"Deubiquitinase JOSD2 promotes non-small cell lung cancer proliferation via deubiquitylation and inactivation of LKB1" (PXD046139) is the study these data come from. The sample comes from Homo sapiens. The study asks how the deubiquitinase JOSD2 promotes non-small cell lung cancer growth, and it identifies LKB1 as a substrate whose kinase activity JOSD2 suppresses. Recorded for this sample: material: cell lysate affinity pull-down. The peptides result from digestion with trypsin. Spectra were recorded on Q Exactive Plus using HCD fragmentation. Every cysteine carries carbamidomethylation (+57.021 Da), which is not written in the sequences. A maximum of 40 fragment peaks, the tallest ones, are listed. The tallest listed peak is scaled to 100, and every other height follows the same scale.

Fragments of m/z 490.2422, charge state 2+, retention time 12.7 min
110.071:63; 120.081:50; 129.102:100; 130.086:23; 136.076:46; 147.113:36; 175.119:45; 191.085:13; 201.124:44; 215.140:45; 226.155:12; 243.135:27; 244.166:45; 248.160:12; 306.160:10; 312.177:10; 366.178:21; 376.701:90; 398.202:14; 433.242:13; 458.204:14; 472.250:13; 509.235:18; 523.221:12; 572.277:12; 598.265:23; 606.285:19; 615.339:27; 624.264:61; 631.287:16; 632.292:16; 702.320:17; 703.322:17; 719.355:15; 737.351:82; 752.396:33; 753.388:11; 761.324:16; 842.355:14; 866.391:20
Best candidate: LELTCDTK
Reliability: 99%
Modifications: only the fixed ones
Molecular formula: C40H70N10O16S
Calculated monoisotopic mass: 978.4692 Da
Precursor error: +0.7 ppm
Intensity explained: 36%
Bond coverage: 6 of 7
Organism: Homo sapiens
Neutral mass: 978.470 Da
Order not fixed by the main ion series: C5-D6
Ion assignments:
y1-H2O 129.10
y6 737.35
y5 624.26
a2 215.14
y1 147.11
b2 243.14
y1-NH3 130.09
y7 866.39
y2 248.16
y4 523.22